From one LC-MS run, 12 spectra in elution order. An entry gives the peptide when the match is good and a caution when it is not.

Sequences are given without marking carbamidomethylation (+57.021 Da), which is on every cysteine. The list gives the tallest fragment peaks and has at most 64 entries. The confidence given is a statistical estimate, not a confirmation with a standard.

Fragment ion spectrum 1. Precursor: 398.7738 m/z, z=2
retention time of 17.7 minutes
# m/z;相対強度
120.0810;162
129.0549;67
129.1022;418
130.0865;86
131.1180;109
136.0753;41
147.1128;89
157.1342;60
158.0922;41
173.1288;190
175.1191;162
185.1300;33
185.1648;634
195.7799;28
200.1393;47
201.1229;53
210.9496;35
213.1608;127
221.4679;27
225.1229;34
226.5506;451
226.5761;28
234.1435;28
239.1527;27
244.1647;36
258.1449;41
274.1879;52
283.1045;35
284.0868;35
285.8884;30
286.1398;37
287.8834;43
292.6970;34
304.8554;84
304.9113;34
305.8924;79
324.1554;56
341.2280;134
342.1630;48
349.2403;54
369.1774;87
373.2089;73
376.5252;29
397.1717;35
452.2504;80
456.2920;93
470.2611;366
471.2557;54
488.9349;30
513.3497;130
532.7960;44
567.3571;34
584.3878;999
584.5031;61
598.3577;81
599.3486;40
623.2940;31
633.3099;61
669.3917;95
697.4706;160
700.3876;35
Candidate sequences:
  VIALRPK (confidence 0.65)
Measured neutral mass: 795.533 Da
Annotation:
584.3878  y5
185.1648  a2
129.1022  y1-H2O
697.4706  y6
341.2280  internal-ALR
513.3497  y4
213.1608  b2
147.1128  y1
130.0865  y1-NH3
349.2403  y6^2
244.1647  y2
567.3571  y5-NH3
292.6970  y5^2
Likely co-fragmented peptide: LQGDLAKPPEK [z=3] - y3 373.2089, y4 470.2611, y5 598.3577, y6 669.3917

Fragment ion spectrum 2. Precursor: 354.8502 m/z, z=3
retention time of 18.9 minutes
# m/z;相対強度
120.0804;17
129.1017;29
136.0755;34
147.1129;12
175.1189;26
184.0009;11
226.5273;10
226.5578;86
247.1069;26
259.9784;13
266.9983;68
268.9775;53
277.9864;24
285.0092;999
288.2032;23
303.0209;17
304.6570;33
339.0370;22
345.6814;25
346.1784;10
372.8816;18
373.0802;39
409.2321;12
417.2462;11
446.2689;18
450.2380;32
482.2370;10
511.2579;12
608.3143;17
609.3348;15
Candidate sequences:
  VM[Oxidation]AINTAGNR (confidence 0.35)
Measured neutral mass: 1061.529 Da
Annotation:
450.2380  y9-CH4SO^2
247.1069  b2
175.1189  y1
346.1784  y3
482.2370  y9^2

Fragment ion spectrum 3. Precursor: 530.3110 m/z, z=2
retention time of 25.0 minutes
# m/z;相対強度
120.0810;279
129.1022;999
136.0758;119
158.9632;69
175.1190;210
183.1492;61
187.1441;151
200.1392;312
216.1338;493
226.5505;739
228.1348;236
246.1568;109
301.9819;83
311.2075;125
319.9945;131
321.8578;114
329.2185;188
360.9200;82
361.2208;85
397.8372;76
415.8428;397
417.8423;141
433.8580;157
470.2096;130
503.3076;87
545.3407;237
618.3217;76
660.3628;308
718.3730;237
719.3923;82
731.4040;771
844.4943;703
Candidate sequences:
  SKIADALVSR (confidence 0.95)
Elemental formula: C45H82N14O15 | Mass error: -0.9 ppm | Explained intensity: 39% | Bonds covered: 6 of 9 | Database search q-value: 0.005 | Measured neutral mass: 1058.607 Da
Annotation:
731.4040  y7
844.4943  y8
216.1338  b2
660.3628  y6
545.3407  y5
175.1190  y1
329.2185  b3
311.2075  b3-H2O
361.2208  y3

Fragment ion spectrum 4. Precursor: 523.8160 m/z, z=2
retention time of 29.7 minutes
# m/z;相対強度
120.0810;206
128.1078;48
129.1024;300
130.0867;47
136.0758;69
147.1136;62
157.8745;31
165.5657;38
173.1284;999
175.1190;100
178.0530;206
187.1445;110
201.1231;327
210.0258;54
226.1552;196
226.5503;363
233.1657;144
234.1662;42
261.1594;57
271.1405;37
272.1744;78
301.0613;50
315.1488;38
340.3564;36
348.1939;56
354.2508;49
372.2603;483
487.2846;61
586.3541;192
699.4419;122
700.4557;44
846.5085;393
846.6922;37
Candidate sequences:
  TVFIVDPKK (confidence 0.95)
Elemental formula: C50H83N11O13 | Mass error: +0.3 ppm | Explained intensity: 73% | Bonds covered: 6 of 8 | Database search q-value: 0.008 | Measured neutral mass: 1045.617 Da
Annotation:
173.1284  a2
372.2603  y3
846.5085  y7
201.1231  b2
129.1024  y1-H2O
120.0810  imm F
226.1552  internal-PK
586.3541  y5
233.1657  internal-FI-CO
699.4419  y6
147.1136  y1
487.2846  y4
261.1594  internal-FI
348.1939  b3
354.2508  y3-H2O
130.0867  y1-NH3

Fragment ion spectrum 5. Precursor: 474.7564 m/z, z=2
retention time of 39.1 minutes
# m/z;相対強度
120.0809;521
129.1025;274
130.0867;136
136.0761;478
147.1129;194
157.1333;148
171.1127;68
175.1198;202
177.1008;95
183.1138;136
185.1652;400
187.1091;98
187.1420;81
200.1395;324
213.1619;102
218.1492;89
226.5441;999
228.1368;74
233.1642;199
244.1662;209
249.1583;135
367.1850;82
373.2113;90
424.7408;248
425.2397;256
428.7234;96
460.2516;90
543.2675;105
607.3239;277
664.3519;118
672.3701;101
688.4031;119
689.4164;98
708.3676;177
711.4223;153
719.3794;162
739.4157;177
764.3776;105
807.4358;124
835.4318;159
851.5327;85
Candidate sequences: no confident match
Measured neutral mass: 947.498 Da

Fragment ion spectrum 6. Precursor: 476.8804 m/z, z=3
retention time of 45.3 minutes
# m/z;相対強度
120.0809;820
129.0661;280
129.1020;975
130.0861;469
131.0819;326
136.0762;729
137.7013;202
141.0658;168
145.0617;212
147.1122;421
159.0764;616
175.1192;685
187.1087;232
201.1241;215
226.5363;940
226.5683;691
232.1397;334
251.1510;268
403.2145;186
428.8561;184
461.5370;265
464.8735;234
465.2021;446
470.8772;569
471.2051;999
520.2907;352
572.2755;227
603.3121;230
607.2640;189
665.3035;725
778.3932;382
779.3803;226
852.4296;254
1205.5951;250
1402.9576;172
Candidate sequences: no peptide assigned
Measured neutral mass: 1427.619 Da

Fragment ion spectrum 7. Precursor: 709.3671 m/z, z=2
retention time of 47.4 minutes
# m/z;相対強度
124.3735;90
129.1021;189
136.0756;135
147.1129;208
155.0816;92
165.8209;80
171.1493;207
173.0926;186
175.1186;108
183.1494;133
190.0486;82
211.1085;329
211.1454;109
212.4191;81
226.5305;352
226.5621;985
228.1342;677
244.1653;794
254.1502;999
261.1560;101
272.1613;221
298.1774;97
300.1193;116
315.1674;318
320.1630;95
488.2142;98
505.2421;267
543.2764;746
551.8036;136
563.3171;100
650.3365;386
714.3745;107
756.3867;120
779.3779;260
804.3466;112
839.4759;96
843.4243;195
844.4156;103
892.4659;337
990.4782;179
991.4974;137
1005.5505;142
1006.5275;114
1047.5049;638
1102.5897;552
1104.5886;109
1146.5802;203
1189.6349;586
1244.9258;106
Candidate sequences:
  ATVVGFSNVPSDPK (confidence 0.99)
Elemental formula: C63H100N16O21 | Mass error: -3.7 ppm | Explained intensity: 39% | Bonds covered: 9 of 13 | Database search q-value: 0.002 | Measured neutral mass: 1416.720 Da
Annotation:
254.1502  b3-H2O
244.1653  y2
543.2764  y5
1047.5049  y10
272.1613  b3
147.1129  y1
1146.5802  y11
843.4243  y8
129.1021  y1-H2O
173.0926  b2
990.4782  y9
756.3867  y7
300.1193  internal-PSD
155.0816  b2-H2O
Likely co-fragmented peptide: VQSPLLESSSIEK [z=2] - b2 228.1342, b3 315.1674, y6 650.3365, y7 779.3779, y8 892.4659, y9 1005.5505, y11 1189.6349

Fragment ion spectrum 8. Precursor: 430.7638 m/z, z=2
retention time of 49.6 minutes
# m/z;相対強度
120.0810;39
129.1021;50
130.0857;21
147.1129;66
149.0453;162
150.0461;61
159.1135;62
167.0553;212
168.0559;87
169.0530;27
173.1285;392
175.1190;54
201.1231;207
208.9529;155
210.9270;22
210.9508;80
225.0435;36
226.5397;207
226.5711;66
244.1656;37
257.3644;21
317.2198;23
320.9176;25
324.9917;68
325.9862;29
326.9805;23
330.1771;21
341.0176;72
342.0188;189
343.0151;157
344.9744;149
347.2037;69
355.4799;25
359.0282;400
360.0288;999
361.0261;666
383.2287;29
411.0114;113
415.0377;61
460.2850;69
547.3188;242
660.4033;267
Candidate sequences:
  SLLSIATR (confidence 0.90)
Elemental formula: C37H69N11O12 | Mass error: +0.4 ppm | Explained intensity: 23% | Bonds covered: 5 of 7 | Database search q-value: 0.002 | Measured neutral mass: 859.513 Da
Annotation:
173.1285  a2
660.4033  y6
547.3188  y5
201.1231  b2
460.2850  y4
347.2037  y3
175.1190  y1
383.2287  b4-H2O
330.1771  y3-NH3

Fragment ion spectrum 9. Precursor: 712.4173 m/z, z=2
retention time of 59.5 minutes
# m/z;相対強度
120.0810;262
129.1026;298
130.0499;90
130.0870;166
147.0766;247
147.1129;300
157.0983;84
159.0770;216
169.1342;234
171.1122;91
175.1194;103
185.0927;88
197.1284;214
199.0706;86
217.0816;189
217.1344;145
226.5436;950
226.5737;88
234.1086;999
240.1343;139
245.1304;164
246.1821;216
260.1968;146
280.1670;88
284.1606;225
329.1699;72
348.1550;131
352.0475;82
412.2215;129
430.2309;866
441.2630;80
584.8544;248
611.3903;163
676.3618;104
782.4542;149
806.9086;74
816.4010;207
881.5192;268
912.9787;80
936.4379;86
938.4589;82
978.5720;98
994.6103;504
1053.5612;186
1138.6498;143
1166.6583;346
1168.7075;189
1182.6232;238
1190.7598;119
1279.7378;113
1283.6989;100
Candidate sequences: unknown
Measured neutral mass: 1422.820 Da

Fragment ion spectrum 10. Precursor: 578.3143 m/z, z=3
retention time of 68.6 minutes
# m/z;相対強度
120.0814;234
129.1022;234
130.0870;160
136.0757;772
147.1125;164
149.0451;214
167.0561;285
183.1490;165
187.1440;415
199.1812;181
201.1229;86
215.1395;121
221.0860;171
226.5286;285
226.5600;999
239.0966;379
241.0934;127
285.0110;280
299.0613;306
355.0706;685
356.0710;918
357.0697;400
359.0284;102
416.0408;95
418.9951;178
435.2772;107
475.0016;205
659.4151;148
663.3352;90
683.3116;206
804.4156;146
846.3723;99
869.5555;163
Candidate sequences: none found
Measured neutral mass: 1731.921 Da

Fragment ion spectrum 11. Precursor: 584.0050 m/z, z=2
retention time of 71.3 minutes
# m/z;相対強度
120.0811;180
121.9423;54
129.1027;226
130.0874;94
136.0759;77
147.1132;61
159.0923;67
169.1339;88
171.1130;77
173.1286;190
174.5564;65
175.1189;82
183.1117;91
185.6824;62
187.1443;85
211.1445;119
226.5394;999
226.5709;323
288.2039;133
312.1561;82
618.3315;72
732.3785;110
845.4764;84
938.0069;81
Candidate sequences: no confident match
Measured neutral mass: 1165.995 Da

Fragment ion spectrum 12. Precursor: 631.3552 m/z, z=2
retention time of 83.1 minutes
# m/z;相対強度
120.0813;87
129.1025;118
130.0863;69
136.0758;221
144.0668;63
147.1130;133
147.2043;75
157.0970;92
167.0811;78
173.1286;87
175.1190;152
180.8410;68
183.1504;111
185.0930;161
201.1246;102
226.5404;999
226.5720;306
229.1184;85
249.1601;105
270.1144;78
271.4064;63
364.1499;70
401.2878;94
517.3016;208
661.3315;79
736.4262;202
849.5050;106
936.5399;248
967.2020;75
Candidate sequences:
  LDPSIYEAILK (confidence 0.95)
Elemental formula: C59H96N12O18 | Mass error: -0.6 ppm | Explained intensity: 36% | Bonds covered: 5 of 10 | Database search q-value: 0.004 | Measured neutral mass: 1260.696 Da
Annotation:
936.5399  y8
136.0758  imm Y
517.3016  y9^2
736.4262  y6
147.1130  y1
129.1025  y1-H2O
849.5050  y7
201.1246  a2
229.1184  b2
364.1499  internal-YEA
130.0863  y1-NH3

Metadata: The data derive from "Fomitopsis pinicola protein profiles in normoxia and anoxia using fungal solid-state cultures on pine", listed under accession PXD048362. Sample origin: Fomitopsis pinicola. Cleavage enzyme: trypsin. Analysis was carried out on Orbitrap Exploris 480.